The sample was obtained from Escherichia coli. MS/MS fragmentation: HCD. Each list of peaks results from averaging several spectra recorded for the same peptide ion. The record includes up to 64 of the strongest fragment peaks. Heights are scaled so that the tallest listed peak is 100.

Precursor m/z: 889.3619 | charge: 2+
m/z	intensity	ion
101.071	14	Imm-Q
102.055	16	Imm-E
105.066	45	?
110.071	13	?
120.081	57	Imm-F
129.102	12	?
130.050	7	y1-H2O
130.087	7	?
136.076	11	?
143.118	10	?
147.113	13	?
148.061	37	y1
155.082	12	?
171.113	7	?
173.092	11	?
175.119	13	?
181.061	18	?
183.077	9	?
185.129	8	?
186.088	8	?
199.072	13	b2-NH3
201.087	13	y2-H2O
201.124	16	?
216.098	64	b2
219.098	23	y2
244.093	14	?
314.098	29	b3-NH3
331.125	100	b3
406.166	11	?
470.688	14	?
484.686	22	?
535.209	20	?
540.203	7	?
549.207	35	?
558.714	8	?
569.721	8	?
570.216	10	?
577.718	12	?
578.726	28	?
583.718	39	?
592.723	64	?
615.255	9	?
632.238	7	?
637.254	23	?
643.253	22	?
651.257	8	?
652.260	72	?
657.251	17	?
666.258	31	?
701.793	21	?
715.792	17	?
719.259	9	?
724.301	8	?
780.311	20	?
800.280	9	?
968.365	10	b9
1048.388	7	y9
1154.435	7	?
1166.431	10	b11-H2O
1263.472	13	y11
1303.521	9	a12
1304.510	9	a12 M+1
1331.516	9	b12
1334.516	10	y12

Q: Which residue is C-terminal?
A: E (glutamate).

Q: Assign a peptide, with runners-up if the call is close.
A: SQDLASQAEESFVEAE and a potassium ion in place of a proton (+37.956 Da), position not fixed by the fragments
Certainty: near certain

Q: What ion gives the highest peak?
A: m/z 331.125 is identified as b3, representing the first 3 residues (SQD), charge 1+.

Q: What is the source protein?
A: Small ribosomal subunit protein uS2 (rpsB, P0A7V0), residues 226 to 241.

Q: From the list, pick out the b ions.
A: b2, b3, b9 and b12.